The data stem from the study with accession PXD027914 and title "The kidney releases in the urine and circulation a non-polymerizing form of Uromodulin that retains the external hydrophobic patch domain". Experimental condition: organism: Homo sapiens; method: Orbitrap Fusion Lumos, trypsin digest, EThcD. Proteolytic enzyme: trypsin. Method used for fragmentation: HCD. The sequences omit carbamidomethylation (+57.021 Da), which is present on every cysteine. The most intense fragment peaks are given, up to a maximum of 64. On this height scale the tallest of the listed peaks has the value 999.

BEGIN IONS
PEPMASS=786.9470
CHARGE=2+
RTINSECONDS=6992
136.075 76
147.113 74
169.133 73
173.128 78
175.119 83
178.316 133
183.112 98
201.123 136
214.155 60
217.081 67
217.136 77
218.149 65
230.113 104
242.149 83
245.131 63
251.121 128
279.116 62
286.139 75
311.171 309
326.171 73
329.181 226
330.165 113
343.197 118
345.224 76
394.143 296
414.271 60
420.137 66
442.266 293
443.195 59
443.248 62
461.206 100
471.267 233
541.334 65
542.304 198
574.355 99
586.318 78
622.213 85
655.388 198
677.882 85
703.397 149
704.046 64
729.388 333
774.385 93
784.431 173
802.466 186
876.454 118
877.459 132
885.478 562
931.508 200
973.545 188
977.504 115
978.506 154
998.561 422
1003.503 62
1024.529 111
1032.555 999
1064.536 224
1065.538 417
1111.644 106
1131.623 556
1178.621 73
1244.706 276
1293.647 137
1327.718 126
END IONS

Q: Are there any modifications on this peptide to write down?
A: Negative.

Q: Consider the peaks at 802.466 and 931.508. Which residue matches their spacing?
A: The gap amounts to 129.042; the matching residue is glutamate (E) at residue mass 129.043.

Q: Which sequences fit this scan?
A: VTQLVTEVESNLLK (confident, 99%)

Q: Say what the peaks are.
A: 147.113 -> y1, 173.128 -> a2, 183.112 -> b2-H2O, 201.123 -> b2, 311.171 -> b3-H2O, 329.181 -> b3, 330.165 -> internal-VTE, 343.197 -> internal-TQL, 414.271 -> a4, 442.266 -> b4, 443.248 -> internal-LVTE, 541.334 -> b5, 574.355 -> y5, 677.882 -> y12-H2O²⁺, 703.397 -> y6, 802.466 -> y7, 931.508 -> y8, 1032.555 -> y9, 1131.623 -> y10, 1244.706 -> y11
Probable second peptide in the scan: MFDISTFPTADAVR (2+, m/z 785.88): 175.119 -> y1, 279.116 -> b2, 345.224 -> y3, 394.143 -> b3, 729.388 -> y7, 876.454 -> y8, 977.504 -> y9, 1064.536 -> y10